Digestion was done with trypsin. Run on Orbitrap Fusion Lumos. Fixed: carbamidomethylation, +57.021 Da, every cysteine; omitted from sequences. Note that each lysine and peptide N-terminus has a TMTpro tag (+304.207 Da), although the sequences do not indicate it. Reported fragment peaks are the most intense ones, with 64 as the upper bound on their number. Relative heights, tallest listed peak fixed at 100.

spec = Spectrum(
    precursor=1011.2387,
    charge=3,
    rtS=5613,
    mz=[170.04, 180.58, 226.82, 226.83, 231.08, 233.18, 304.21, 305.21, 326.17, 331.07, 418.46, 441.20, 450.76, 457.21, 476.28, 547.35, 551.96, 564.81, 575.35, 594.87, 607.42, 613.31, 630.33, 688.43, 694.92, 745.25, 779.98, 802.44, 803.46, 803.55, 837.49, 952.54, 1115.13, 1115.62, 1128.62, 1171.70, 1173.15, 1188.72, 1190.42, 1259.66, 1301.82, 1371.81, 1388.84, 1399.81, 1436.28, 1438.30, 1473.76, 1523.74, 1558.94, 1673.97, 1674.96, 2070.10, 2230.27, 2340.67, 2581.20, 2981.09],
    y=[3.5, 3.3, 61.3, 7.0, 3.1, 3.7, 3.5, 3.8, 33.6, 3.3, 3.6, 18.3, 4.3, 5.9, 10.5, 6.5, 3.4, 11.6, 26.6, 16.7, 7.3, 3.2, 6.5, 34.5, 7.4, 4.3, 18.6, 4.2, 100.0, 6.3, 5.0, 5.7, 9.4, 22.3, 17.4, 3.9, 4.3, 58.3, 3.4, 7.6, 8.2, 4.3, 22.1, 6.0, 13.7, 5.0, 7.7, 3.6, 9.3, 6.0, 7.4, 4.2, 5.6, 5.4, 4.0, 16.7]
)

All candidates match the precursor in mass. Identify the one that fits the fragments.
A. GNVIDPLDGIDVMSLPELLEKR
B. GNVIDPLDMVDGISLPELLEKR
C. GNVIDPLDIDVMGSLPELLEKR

The answer is GNVIDPLDMVDGISLPELLEKR, option B.

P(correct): 99%
Peak annotations: 304.21 = y2++, 305.21 = tag ion, 326.17 = internal-IDP, 441.20 = internal-DPLD, 457.21 = internal-PLDM, 476.28 = b2, 547.35 = a3, 575.35 = b3, 594.87 = y7++, 607.42 = y2, 688.43 = b4, 694.92 = y9++, 779.98 = y11++, 803.46 = b5, 837.49 = y12++, 952.54 = y14++, 1115.13 = y17++, 1115.62 = y17++ M+1, 1128.62 = b8, 1171.70 = y7-NH3, 1188.72 = y7, 1259.66 = b9, 1301.82 = y8, 1371.81 = y9-NH3, 1388.84 = y9, 1473.76 = b11, 1558.94 = y11, 1673.97 = y12, 1674.96 = y12 M+1